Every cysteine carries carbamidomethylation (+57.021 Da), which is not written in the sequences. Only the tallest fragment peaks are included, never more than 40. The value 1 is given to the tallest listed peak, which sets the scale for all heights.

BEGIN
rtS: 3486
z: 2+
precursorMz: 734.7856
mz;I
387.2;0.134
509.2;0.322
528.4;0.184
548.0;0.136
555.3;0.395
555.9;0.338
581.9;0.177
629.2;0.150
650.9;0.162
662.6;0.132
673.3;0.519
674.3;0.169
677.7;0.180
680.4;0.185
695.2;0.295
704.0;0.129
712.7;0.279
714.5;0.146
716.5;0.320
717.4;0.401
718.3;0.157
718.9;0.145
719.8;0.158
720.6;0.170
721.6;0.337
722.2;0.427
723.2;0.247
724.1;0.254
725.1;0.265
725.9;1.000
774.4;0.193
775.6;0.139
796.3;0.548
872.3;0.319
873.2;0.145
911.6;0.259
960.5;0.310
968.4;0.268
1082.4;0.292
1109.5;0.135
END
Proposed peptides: {"SLWNGDTGECTDN": 0.99}
Chemical formula: C58H85N17O26S
Cleavages seen: 5 of 12
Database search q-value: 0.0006
Protein's organism: Homo sapiens
Observed mass: 1467.557 Da
Residues whose order the peaks leave open: S1-W3, G5-D6, G8-E9, C10-N13
Fragment matches: 509.2 y4, 695.2 y6, 796.3 y7, 968.4 y9, 1082.4 y10, 387.2 b3, 673.3 b6, 774.4 b7, 960.5 b9, 725.9 p-H2O 2+, 674.3 b6 iso1

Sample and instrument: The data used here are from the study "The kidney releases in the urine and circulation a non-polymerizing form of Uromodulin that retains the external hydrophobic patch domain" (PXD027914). Taxonomy: Homo sapiens. Recorded for this sample: method: Orbitrap Fusion Lumos, trypsin digest, CID. Proteins were cut into peptides with trypsin. Fragmentation | CID. Fragment m/z values are accurate only to about 0.5.